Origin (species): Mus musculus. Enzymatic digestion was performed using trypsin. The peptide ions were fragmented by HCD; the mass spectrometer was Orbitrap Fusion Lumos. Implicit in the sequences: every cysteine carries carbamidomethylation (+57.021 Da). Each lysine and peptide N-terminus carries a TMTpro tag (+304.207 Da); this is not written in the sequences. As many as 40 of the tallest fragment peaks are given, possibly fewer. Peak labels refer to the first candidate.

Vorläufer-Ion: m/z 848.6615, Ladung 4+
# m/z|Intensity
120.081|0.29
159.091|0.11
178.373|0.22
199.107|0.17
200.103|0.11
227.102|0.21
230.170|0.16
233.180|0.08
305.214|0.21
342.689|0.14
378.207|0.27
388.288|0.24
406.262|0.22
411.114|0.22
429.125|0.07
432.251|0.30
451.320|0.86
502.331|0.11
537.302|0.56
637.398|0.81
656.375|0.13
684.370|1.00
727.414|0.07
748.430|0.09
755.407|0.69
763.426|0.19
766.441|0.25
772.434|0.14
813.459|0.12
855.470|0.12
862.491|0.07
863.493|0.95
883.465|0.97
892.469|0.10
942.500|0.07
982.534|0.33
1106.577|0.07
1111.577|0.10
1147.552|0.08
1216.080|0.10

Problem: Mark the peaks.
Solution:
120.081: Imm-F
159.091: Imm-W
199.107: int. EP-CO
200.103: int. AQ
227.102: int. EP
305.214: tag ion
406.262: b1
432.251: y4(2+)
451.320: y1
537.302: b2
637.398: y2
656.375: a3
684.370: b3
727.414: a4
748.430: y3-H2O
755.407: b4
763.426: int. ESKN
766.441: y3
813.459: y8(2+)
855.470: a5
863.493: y4
883.465: b5
942.500: y10(2+)
982.534: b6
1106.577: y6
1111.577: b7
1216.080: b16-H3PO4(2+)

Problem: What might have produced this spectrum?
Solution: TMFAQVES[+79.9663]DDEESKNEPEWK
Conf.: good, 95%

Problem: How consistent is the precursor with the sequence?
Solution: Calc. m/z 848.6610, error +0.6 ppm.

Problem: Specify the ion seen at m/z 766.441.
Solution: The peak at m/z 766.441 belongs to y3, i.e. the last 3 residues (EWK), charge 1+.

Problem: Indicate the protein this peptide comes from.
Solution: WD repeat-containing protein 70 (Wdr70, Q3TWF6), residues 634 to 653.

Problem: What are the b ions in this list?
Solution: b1, b2, b3, b4, b5, b6 and b7.